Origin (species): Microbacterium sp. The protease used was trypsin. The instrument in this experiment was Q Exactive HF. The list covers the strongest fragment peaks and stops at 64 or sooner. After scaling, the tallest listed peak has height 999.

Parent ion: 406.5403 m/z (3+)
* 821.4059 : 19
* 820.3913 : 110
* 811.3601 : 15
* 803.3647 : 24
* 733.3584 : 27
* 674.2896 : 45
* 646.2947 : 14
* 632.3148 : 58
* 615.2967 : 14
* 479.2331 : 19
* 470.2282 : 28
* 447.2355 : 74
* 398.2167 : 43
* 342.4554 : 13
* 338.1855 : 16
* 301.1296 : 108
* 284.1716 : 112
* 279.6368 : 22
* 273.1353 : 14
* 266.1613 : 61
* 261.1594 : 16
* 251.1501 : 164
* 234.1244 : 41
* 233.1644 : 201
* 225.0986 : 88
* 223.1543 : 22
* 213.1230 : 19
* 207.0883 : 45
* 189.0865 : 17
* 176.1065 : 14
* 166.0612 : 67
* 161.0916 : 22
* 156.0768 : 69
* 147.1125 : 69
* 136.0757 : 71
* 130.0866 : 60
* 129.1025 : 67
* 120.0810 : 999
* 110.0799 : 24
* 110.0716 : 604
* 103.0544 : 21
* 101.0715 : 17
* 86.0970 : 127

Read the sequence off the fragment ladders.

For precursor m/z 406.5403 and charge 3+: neutral mass 1216.599 Da.

y series | from C-terminus | start H2O + H+ (19.018):
y1 147.1125: +128.0947 = K
y2 284.1716: +137.0591 = H
y3 447.2355: +163.0639 = Y
y5 632.3148: +185.0793 = a gap that may be A + N, or G + Q (this step gives no order)
y6 733.3584: +101.0436 = T
y7 820.3913: +87.0329 = S
Remainder from the last y ion to MH+: 397.22 = an unassigned stretch

In the b series, reading runs from the N-terminus and begins at a proton (1.007):
b2 261.1594: +260.1521 = a gap that may be F + L/I (this step gives no order)
b3 398.2167: +137.0573 = H

What the steps support is (260.1521 Da)HST(185.0793 Da)YHK; they leave the rest open.

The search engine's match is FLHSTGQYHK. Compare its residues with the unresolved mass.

FL weighs 260.152, for the gap of 260.1521.
GQ weighs 185.080, for the gap of 185.0793.
Whole peptide: calculated 1216.599 Da, measured 1216.599.

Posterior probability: 99%
Peak labels:
ion	m/z
y1 +K	147.1125
y2 +H	284.1716
y3 +Y	447.2355
y5 +GQ	632.3148
y6 +T	733.3584
y7 +S	820.3913
y8^2+ +H	479.2331
b2 +FL	261.1594
b3 +H	398.2167
y1-18	129.1025
y1-17	130.0866
y2-18	266.1613
y4-17^2+	279.6368
y5-17	615.2967
y7-17	803.3647
y8-18^2+	470.2282
b4-18^2+	234.1244
a2	233.1644
int(ST-28)	161.0916
int(ST)	189.0865
int(HS-18)	207.0883
int(LH-28)	223.1543
int(HS)	225.0986
int(LH)	251.1501
int(YH-28)	273.1353
int(YH)	301.1296
imm L/I	86.0970
imm Q	101.0715
imm H	110.0716
imm F	120.0810
imm Y	136.0757